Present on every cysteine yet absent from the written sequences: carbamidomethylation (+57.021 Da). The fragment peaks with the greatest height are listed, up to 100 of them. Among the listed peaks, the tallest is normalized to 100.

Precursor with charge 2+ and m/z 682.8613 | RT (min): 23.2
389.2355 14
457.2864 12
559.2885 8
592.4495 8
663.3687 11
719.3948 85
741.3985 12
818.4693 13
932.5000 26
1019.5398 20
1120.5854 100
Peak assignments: y3 +IEK (389.2355), y7 (719.3948), y8 +V (818.4693), y9 +N (932.5000), y10 +S (1019.5398), y11 +T (1120.5854)
Shortlist:
  IMTSNVGSSVIEK (confidence 0.99)
PTMs: none | Monoisotopic mass: 1363.7017 Da | Precursor error: +4.6 ppm | Intensity explained: 84% | Bonds covered: 6 of 12 | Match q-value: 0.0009 | Measured neutral mass: 1363.708 Da | Cleavage: one end was not made by the enzyme | Order taken from the database: I1-M2, G7-V10, I11-K13

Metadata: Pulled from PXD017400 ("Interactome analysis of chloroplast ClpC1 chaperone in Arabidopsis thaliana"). Source species: Arabidopsis thaliana. In vivo substrate trapping of the chloroplast chaperone CLPC1 in Arabidopsis thaliana. Rosette leaf extracts from plants expressing STREPII-tagged CLPC1 wild type or a Walker B trap mutant were affinity purified and analysed by gel-slice LC-MS/MS to find enriched interactors. Peptides were generated by digestion with trypsin. Acquisition was done on Q Exactive.